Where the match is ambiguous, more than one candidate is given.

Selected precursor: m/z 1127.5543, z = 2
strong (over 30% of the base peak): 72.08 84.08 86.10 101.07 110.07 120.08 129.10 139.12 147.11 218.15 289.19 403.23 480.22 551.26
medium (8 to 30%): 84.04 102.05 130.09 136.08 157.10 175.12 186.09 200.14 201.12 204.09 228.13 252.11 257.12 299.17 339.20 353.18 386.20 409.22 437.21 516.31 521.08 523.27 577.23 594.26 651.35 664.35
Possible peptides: none found
Measured neutral mass: 2253.094 Da

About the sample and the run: Taxon: Homo sapiens. Sample details: strain: SH-SY5Y; material: cell lysate tryptic digest (pooled, untreated cells); treatment: none (unconverted control digest); dose: none. The enzyme used for digestion was trypsin. Source instrument: Q Exactive.